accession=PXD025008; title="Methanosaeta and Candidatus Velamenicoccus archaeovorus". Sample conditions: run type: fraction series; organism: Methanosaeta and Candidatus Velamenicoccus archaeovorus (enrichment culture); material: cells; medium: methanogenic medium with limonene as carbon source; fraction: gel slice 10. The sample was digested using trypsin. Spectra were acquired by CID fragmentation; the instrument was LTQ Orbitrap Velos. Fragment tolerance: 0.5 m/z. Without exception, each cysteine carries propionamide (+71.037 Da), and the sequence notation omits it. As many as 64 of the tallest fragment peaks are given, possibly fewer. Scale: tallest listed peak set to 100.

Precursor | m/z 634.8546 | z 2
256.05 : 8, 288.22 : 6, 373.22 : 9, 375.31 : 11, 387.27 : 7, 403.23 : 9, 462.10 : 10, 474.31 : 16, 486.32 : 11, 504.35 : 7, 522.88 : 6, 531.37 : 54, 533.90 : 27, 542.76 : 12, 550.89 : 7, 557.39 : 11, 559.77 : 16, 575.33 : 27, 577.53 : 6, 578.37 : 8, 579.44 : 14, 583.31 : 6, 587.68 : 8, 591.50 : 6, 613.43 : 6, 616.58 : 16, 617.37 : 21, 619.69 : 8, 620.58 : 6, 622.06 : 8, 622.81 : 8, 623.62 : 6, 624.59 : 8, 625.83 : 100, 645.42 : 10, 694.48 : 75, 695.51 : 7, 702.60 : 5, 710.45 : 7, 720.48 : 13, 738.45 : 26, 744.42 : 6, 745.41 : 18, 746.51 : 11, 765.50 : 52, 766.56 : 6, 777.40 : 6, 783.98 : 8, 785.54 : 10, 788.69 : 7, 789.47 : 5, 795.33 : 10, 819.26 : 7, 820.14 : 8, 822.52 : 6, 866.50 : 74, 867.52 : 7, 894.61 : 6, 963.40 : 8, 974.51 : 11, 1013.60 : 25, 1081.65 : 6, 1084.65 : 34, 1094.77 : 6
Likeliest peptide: IAAFTAYGSVIR (0.99)
Modifications: none | Molecular formula: C59H93N15O16 | Mass error: +1.7 ppm | Intensity explained: 65% | Precursor neutral mass: 1267.695 Da | Order not shown by the fragments: none
What each peak is: 288.22 [y2], 375.31 [a4], 387.27 [y3], 403.23 [b4], 474.31 [y4], 486.32 [b5-18], 504.35 [b5], 531.37 [y5], 542.76 [y10(2+)], 557.39 [b6-18], 575.33 [b6], 578.37 [y11(2+)], 625.83 [parent-18(2+)], 694.48 [y6], 695.51 [y6+i], 710.45 [a7], 720.48 [b7-18], 738.45 [b7], 765.50 [y7], 766.56 [y7+i], 777.40 [b8-18], 795.33 [b8], 866.50 [y8], 867.52 [y8+i], 1013.60 [y9], 1084.65 [y10], 1094.77 [b11]